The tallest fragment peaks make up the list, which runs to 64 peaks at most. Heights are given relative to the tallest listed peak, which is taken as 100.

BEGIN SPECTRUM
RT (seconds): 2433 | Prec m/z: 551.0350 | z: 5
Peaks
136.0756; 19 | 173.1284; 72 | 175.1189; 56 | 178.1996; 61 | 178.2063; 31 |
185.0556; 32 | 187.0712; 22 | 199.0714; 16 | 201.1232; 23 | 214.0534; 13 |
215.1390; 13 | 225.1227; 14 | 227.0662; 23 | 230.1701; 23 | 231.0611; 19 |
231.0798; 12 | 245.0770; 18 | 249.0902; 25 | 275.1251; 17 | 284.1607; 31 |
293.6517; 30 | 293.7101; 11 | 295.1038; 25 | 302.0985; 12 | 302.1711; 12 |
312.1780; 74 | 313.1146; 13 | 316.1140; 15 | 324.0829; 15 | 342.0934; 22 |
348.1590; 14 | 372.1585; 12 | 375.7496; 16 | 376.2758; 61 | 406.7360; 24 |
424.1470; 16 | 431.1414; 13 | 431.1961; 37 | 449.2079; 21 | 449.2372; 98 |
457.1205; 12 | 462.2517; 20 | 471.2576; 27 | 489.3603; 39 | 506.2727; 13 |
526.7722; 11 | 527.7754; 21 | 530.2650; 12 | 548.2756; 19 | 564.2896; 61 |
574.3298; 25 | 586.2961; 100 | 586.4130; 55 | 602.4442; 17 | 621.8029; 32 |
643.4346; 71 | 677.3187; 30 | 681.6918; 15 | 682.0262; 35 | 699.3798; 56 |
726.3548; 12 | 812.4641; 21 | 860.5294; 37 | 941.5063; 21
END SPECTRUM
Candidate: SLTM[Oxidation]VEDNEDDDEDGEELLHHHR [firm, 99%]
Modifications: oxidation on M4 | Chemical formula: C110H167N33O48S | Calculated monoisotopic mass: 2750.1362 Da | Explained intensity: 60% | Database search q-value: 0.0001
Peak labels: 173.1284 = a2 | 175.1189 = y1 | 187.0712 = int(GE) | 201.1232 = b2 | 215.1390 = int(LT) | 225.1227 = y3++ | 227.0662 = int(ED-H2O) | 231.0611 = int(DD) | 231.0798 = int(TM[Oxidation]-H2O) | 245.0770 = int(ED) | 249.0902 = int(TM[Oxidation]) | 275.1251 = int(HH) | 284.1607 = b3-H2O | 293.6517 = y4++ | 302.0985 = int(EDG) | 302.1711 = b3 | 312.1780 = y2 | 316.1140 = int(GEE) | 348.1590 = int(TM[Oxidation]V) | 406.7360 = y6++ | 431.1414 = int(EDGE) | 431.1961 = b4-H2O | 449.2079 = b4 | 449.2372 = y3 | 462.2517 = y7-H2O++ | 471.2576 = y7++ | 526.7722 = y8-H2O++ | 530.2650 = b5-H2O | 548.2756 = b5 | 564.2896 = y9++ | 586.2961 = y4 | 621.8029 = y10++ | 677.3187 = b6 | 699.3798 = y5 | 812.4641 = y6 | 941.5063 = y7

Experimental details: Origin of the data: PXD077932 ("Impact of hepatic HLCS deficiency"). Sample organism: Mus musculus. Sample conditions: run type: fraction series; material: liver; genotype: Hlcs floxed; time: 24 h fasted; tmt mix: eGFP-injected control and iCre-injected Hlcs liver knockout; fraction: 8. The enzyme used for digestion was trypsin. The fragmentation method was HCD, and the measurements were made on Orbitrap Fusion Lumos.